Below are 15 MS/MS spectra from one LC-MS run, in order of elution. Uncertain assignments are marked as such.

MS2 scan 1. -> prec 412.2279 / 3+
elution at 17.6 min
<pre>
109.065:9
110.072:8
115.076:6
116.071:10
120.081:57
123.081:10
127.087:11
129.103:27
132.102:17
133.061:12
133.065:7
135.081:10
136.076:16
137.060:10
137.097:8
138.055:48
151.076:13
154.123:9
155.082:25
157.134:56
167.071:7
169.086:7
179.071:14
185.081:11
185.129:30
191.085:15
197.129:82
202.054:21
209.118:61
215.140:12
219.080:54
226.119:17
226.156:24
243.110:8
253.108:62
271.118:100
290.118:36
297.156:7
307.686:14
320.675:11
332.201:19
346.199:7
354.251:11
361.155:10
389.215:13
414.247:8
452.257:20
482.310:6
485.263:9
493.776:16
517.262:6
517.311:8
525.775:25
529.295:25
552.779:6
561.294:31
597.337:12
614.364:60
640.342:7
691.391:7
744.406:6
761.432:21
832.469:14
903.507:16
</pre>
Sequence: LAM(+15.99)AAFPKKQN
Match probability: 99%
Formula: C55H91N15O15S | Calculated monoisotopic mass: 1233.6540 Da | Error: +6.4 ppm | Species: Mus musculus | Neutral mass: 1233.662 Da
Matched peaks:
120.08	Imm-F
133.06	y1
157.13	a2
185.13	b2
243.11	y2-18
290.12	internal AM(+15.99)A
307.69	y5^2
354.25	internal PKK
361.16	internal AM(+15.99)AA
389.22	y3
452.26	y8^2
482.31	internal PKKQ
493.78	y9-64^2
517.26	y9-17^2
517.31	y4
525.78	y9^2
529.30	y10-64^2
552.78	y10-17^2
561.29	y10^2
597.34	y5-17
614.36	y5
744.41	y6-17
761.43	y6
832.47	y7
903.51	y8

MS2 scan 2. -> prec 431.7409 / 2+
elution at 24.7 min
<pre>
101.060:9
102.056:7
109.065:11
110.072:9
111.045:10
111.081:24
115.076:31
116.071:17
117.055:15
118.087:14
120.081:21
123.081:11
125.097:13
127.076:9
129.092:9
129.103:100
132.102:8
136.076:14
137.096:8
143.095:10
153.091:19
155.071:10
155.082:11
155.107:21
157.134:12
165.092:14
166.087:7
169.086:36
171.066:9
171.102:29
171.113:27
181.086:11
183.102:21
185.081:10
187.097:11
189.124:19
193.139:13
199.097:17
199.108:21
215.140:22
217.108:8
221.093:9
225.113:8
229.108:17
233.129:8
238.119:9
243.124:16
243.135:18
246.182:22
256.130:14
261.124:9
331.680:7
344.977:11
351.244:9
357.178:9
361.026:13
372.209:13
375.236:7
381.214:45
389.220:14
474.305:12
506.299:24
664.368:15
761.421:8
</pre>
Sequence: TPGTPYKV
Match probability: 99%
Formula: C40H63N9O12 | Calculated monoisotopic mass: 861.4596 Da | Error: +8.8 ppm | Species: Mus musculus | Neutral mass: 861.467 Da
Matched peaks:
118.09	y1
136.08	Imm-Y
171.11	a2
199.11	b2
238.12	b3-18
246.18	y2
256.13	b3
357.18	b4
372.21	y7-18^2
381.21	y7^2
389.22	internal PYK
506.30	y4
664.37	y6
761.42	y7

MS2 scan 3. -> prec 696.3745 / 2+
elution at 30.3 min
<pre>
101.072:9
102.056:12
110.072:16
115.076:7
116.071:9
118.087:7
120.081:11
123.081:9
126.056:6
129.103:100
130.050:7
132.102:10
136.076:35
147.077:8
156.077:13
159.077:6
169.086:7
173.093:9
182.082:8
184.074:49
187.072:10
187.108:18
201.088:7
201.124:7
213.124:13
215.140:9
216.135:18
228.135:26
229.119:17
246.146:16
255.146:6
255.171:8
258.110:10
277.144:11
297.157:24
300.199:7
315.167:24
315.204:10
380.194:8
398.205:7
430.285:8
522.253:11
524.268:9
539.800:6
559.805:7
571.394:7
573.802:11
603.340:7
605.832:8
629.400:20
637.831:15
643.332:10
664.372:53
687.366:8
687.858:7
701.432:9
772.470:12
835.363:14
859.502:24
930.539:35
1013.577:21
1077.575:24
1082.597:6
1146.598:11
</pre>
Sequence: (+42.01)-GSKM(+15.99)ASATRVVQV
Match probability: 99%
Formula: C57H102N18O20S | Calculated monoisotopic mass: 1390.7238 Da | Error: +7.6 ppm | Neutral mass: 1390.734 Da
Matched peaks:
101.07	Imm-Q
118.09	y1
159.08	a2
187.07	b2
228.14	y2-18
229.12	y2-17
246.15	y2
297.16	b3-18
315.17	b3
398.21	b4-64
524.27	b10^2
573.80	b11^2
603.34	y11^2
637.83	b12^2
664.37	prec-64^2
687.37	prec-18^2
687.86	prec-17^2
701.43	y6
772.47	y7
859.50	y8
930.54	y9
1013.58	y10-64
1077.58	y10
1082.60	b11-64
1146.60	b11

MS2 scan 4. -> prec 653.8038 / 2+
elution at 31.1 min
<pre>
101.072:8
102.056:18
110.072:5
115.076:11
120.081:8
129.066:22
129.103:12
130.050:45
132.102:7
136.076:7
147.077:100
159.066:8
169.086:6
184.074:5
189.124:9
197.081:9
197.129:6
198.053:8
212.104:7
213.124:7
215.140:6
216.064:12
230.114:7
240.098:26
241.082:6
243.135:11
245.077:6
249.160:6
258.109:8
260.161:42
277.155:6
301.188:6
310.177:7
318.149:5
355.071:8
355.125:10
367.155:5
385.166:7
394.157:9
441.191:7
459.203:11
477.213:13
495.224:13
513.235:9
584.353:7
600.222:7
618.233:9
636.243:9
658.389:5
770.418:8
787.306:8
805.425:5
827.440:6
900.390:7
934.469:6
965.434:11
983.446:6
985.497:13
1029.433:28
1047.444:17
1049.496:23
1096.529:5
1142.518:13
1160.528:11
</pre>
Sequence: EQDEM(+15.99)RLELQ
Match probability: 99%
Formula: C52H87N15O22S | Calculated monoisotopic mass: 1305.5871 Da | Error: +4.6 ppm | Species: Mus musculus | Neutral mass: 1305.593 Da
Matched peaks:
101.07	Imm-Q
102.06	a1
129.07	y1-18
130.05	y1-17
147.08	y1
230.11	a2
240.10	b2-18
241.08	b2-17
243.14	y2-17
245.08	internal DE
258.11	b2
260.16	y2
355.13	b3-18
394.16	b6-18^2
658.39	y5
787.31	b6-18
805.43	y6
900.39	b7-18
934.47	y7
983.45	b8-64
985.50	y8-64
1029.43	b8-18
1047.44	b8
1049.50	y8
1096.53	b9-64
1142.52	b9-18
1160.53	b9

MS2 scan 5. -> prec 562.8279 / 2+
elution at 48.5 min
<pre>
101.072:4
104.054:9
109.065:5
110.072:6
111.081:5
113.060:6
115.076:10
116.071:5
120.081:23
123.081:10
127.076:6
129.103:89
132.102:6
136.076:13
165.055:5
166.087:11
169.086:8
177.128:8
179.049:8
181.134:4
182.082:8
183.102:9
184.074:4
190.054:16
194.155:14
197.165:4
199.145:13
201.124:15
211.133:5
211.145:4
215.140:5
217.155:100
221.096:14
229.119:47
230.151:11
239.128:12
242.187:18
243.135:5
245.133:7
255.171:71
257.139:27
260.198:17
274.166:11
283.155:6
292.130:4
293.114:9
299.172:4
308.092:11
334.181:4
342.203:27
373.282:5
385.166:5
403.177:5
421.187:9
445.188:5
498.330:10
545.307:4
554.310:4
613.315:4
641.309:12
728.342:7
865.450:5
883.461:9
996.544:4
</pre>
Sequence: KLYEVMTKL
Match probability: 90%
Formula: C52H89N11O14S | Calculated monoisotopic mass: 1123.6311 Da | Error: +9.0 ppm | Neutral mass: 1123.641 Da
Matched peaks:
104.05	Imm-M
132.10	y1
136.08	Imm-Y
242.19	b2
260.20	y2
554.31	prec-17^2
865.45	b7
883.46	y7
996.54	y8

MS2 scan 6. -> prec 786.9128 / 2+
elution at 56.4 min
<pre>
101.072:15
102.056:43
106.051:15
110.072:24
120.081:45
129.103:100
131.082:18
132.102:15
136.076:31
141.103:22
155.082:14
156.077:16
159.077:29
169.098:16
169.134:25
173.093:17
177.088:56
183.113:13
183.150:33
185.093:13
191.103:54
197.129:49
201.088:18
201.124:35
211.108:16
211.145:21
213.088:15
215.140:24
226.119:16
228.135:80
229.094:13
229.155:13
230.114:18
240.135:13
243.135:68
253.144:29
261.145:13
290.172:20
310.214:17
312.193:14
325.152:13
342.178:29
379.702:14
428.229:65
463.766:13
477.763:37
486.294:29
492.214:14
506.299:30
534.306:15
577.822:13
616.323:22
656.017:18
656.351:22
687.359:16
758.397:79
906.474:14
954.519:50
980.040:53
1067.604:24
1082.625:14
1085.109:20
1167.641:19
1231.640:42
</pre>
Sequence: LNNPDIM(+15.99)RQTLEI
Match probability: 75%
Alternative assignments: LNNPDIM(+15.99)RQTLEL, probability 15%
The I/L forms fit the peaks equally well.
Neutral mass: 1571.811 Da
Matched peaks, taking the likeliest candidate:
101.07	Imm-Q
102.06	Imm-E
132.10	y1
211.11	b2-17
228.14	b2
243.14	y2-18
261.15	y2
325.15	b3-17
342.18	b3
616.32	y10^2
906.47	y7
1167.64	y10-64
1231.64	y10

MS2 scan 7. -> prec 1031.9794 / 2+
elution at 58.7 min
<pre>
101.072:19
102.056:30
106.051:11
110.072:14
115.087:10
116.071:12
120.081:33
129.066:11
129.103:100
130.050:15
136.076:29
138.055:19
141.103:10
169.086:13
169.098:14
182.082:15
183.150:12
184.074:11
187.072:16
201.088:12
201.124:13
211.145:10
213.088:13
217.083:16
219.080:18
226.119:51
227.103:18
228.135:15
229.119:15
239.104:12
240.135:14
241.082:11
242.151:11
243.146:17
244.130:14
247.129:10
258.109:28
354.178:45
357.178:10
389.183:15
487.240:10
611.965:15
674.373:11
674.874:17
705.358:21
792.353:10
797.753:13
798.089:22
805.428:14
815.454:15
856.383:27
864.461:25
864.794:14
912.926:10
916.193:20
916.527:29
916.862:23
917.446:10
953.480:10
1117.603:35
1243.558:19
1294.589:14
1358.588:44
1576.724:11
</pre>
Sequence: AM(+15.99)MGLSGSHGGLQDPQQLGY
Match probability: 80%
Alternative assignments: AMM(+15.99)GLSGSHGGLQDPQQLGY, probability 5%
The doubt is over which residue is modified.
Species: Mus musculus | Neutral mass: 2061.944 Da
Matched peaks, taking the likeliest candidate:
101.07	Imm-Q
110.07	Imm-H
136.08	Imm-Y
182.08	y1
219.08	b2
239.10	y2
705.36	y6
792.35	b16^2
856.38	b17^2
912.93	b18^2
1243.56	b13
1294.59	b14-64
1358.59	b14

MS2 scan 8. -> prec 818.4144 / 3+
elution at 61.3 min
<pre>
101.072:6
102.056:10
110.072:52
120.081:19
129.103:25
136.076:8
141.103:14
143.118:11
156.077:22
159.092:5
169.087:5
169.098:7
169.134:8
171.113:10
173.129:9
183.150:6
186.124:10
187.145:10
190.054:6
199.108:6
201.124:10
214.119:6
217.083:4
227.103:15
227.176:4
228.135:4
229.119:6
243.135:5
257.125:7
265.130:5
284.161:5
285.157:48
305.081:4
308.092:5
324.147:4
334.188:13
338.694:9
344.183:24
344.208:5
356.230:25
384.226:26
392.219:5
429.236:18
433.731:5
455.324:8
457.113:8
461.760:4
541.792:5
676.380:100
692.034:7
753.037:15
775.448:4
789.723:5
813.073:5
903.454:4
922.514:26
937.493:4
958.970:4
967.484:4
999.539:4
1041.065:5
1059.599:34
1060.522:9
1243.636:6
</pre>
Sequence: PVHWQFNELDQHPADRILTH
Match probability: 90%
Formula: C111H161N33O31 | Calculated monoisotopic mass: 2452.2036 Da | Error: +7.2 ppm | Species: Mus musculus | Neutral mass: 2452.221 Da
Matched peaks:
101.07	Imm-Q
102.06	Imm-E
110.07	Imm-H
120.08	Imm-F
156.08	y1
159.09	Imm-W
169.13	a2
257.13	y2
334.19	b3
461.76	y8^2
753.04	y18^3
903.45	y15^2
922.51	y8
958.97	y16-17^2
967.48	y16^2
1060.52	y17^2

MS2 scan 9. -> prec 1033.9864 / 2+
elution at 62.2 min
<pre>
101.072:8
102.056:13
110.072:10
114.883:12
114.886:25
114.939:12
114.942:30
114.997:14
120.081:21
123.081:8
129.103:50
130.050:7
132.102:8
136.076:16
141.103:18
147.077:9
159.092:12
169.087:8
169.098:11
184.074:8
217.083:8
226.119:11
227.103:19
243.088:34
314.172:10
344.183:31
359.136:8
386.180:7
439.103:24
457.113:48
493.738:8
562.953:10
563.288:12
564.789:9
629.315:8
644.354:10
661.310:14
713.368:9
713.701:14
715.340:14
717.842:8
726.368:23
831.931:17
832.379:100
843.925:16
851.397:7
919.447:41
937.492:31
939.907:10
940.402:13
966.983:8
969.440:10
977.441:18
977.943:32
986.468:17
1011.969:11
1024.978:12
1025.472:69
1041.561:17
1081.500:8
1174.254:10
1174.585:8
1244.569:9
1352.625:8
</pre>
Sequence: NDRTVERDFQWTDNTGL
Match probability: 90%
Formula: C87H131N27O32 | Calculated monoisotopic mass: 2065.9453 Da | Error: +6.2 ppm | Species: Mus musculus | Neutral mass: 2065.958 Da
Matched peaks:
101.07	Imm-Q
102.06	Imm-E
120.08	Imm-F
132.10	y1
159.09	Imm-W
386.18	b3
493.74	b8^2
715.34	b6
832.38	b13^2
919.45	y15^2
969.44	b8-17
986.47	b8
1024.98	prec-18^2
1025.47	prec-17^2
1081.50	y9
1244.57	b10-17
1352.63	y11

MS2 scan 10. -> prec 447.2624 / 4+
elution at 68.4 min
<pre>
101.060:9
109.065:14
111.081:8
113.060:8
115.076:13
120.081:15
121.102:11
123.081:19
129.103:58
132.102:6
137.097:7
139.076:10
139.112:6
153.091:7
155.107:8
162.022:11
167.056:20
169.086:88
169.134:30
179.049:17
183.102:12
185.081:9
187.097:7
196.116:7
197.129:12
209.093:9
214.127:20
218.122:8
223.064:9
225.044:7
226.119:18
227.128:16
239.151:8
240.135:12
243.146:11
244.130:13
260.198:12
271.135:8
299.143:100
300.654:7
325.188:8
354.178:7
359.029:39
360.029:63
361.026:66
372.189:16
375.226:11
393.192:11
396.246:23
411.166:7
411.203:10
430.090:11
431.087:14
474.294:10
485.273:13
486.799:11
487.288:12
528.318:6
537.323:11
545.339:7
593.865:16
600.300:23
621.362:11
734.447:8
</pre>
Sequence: NKELDPVQKLFVDKI
Match probability: 99%
Formula: C82H136N20O24 | Calculated monoisotopic mass: 1785.0036 Da | Error: +9.4 ppm | Neutral mass: 1785.020 Da
Matched peaks:
120.08	Imm-F
132.10	y1
226.12	b2-17
243.15	b2
260.20	y2
300.65	b5^2
325.19	internal PVQ
354.18	b3-18
372.19	b3
375.23	y3
396.25	y10^3
474.29	y4
485.27	b4
486.80	y8-18^2
487.29	y8-17^2
545.34	y9^2
593.87	y10^2
600.30	b5
621.36	y5
734.45	y6

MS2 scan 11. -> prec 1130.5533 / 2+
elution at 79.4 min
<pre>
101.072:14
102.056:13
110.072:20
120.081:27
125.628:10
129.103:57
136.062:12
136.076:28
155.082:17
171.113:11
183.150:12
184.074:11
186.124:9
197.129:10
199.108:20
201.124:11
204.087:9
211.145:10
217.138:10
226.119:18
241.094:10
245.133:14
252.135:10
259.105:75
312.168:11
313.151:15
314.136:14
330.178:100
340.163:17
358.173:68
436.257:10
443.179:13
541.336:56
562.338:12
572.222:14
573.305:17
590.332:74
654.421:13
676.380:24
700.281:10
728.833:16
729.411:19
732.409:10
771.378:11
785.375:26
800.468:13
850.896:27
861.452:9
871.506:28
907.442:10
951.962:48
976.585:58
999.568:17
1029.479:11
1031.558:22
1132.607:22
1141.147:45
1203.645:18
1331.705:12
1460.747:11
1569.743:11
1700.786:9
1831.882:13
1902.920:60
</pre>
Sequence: SGGGVPTDEEQATGLEREIMIA
Match probability: 90%
Formula: C93H154N26O37S | Calculated monoisotopic mass: 2259.0689 Da | Error: +10.2 ppm | Neutral mass: 2259.092 Da
Matched peaks:
101.07	Imm-Q
102.06	Imm-E
184.07	b3-18
241.09	b4-18
259.11	b4
314.14	internal PTD
330.18	a5
340.16	b5-18
358.17	b5
443.18	internal PTDE
572.22	internal PTDEE
700.28	internal PTDEEQ
732.41	y6
861.45	y7
951.96	y17^2
1029.48	b20^2
1031.56	y9
1132.61	y10
1203.65	y11
1331.71	y12
1460.75	y13
1902.92	y17

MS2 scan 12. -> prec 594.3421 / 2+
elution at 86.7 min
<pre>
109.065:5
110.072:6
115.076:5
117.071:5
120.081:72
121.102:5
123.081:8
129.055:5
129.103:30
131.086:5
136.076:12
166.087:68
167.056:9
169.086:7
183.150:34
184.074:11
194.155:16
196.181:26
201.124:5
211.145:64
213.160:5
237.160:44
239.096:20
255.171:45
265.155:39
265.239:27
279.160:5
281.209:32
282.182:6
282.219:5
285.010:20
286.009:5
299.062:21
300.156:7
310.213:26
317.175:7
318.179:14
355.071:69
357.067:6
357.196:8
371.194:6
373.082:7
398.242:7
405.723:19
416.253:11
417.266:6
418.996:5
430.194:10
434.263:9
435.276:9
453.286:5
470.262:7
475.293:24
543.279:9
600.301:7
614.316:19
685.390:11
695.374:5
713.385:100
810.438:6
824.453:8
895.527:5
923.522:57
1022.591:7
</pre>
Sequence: DKADIAVPLVF
Match probability: 98%
Formula: C56H90N12O16 | Calculated monoisotopic mass: 1186.6598 Da | Error: +8.3 ppm | Species: Mus musculus | Neutral mass: 1186.670 Da
Matched peaks:
120.08	Imm-F
166.09	y1
265.16	y2
300.16	internal ADI
310.21	internal VPL
357.20	b7^2
371.19	internal ADIA
405.72	b8^2
430.19	b4
475.29	y4
543.28	b5
614.32	b6
685.39	a7
695.37	b7-18
713.39	b7
810.44	b8
895.53	a9
923.52	b9
1022.59	b10

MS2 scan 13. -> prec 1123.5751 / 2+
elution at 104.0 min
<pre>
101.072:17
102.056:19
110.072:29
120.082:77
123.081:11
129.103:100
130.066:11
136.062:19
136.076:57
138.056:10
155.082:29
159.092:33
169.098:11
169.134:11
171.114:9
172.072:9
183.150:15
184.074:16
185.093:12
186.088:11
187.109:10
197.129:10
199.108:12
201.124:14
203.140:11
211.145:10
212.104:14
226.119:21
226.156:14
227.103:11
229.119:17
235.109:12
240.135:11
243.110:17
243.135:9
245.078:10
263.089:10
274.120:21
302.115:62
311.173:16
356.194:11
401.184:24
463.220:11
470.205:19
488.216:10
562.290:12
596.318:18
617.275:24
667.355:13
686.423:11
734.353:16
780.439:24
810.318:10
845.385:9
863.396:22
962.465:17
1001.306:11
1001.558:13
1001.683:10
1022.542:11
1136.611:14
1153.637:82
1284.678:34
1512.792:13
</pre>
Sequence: DWVSFVEVMPQNQKAIGNAL
Match probability: 90%
Formula: C101H156N26O30S | Calculated monoisotopic mass: 2245.1201 Da | Error: +6.9 ppm | Species: Mus musculus | Neutral mass: 2245.136 Da
Matched peaks:
101.07	Imm-Q
102.06	Imm-E
120.08	Imm-F
159.09	Imm-W
203.14	y2
243.11	internal GNA
274.12	a2
302.12	b2
356.19	y4-18
401.18	b3
463.22	internal SFVE
470.21	b4-18
488.22	b4
596.32	internal PQNQK
617.28	b5-18
667.36	internal PQNQKA
686.42	y7
734.35	b6
845.39	b7-18
863.40	b7
962.47	b8
1136.61	y11-17
1153.64	y11
1284.68	y12
1512.79	y14

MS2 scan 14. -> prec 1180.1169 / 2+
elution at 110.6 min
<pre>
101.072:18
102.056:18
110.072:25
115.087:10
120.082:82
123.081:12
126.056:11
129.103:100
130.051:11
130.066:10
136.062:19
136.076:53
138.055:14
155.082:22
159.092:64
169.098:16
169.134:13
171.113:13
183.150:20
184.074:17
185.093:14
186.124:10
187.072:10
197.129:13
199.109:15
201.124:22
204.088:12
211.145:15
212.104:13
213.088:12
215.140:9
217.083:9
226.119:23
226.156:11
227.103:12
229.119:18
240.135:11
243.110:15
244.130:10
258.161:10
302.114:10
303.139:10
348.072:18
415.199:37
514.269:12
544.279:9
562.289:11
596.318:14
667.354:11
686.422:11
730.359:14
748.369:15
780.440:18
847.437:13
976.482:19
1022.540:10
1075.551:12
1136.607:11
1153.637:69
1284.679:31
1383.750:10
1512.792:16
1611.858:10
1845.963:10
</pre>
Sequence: IDWVSFVEVMPQNQKAIGNAL
Match probability: 90%
Formula: C107H167N27O31S | Calculated monoisotopic mass: 2358.2042 Da | Error: +6.4 ppm | Species: Mus musculus | Neutral mass: 2358.219 Da
Matched peaks:
101.07	Imm-Q
102.06	Imm-E
120.08	Imm-F
159.09	Imm-W
201.12	a2
229.12	b2
243.11	internal GNA
415.20	b3
514.27	b4
596.32	internal PQNQK
667.35	internal PQNQKA
686.42	y7
730.36	b6-18
748.37	b6
847.44	b7
976.48	b8
1075.55	b9
1136.61	y11-17
1153.64	y11
1284.68	y12
1383.75	y13
1512.79	y14
1611.86	y15
1845.96	y17

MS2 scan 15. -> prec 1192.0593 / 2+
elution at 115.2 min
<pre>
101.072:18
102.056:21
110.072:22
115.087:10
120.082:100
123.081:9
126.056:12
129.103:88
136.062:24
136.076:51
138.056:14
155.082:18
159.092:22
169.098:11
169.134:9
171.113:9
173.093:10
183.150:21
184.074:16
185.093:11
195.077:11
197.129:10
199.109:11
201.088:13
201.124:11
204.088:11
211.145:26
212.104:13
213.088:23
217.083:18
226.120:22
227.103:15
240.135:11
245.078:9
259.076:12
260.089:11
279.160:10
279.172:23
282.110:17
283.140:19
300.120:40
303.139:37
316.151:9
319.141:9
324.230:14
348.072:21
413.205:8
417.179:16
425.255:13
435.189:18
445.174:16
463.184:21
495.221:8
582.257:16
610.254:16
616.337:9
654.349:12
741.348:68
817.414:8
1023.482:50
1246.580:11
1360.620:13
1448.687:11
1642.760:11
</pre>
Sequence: SDGAPLLYENWNPGQPDSYFL
Match probability: 90%
Formula: C110H151N25O35 | Calculated monoisotopic mass: 2382.0804 Da | Error: +9.9 ppm | Species: Mus musculus | Neutral mass: 2382.104 Da
Matched peaks:
101.07	Imm-Q
102.06	Imm-E
120.08	Imm-F
136.08	Imm-Y
159.09	Imm-W
226.12	internal GAP
260.09	b3
279.17	y2
282.11	internal PDS-18
283.14	internal PGQ
300.12	internal PDS
324.23	internal PLL
463.18	internal PDSY
495.22	internal PGQPD
582.26	internal PGQPDS
610.25	internal PDSYF
616.34	internal PLLYE
654.35	b7
741.35	y6
817.41	b8
1023.48	y9
1246.58	b11
1360.62	b12
1642.76	b15

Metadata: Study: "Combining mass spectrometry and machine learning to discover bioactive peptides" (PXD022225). Derived from Mus musculus. Peptidome map of seven metabolically active mouse tissues (liver, muscle, ileum, brain, pancreas, epididymal and subcutaneous fat) from four diabetes-research mouse groups: leptin receptor-deficient db/db versus db/+ on C57BL/KS, and C57BL/6J on low-fat versus high-fat diet, with 12 animals per group. The data were used to train a machine learning model that ranks candidate bioactive peptides, some of which were then tested for function. Experimental condition: material: brain; strain: C57BL/KS; genotype: Lepr db/+; health: lean control; time: age 15 weeks. The workflow contained no protease digestion step. Fragmentation = HCD.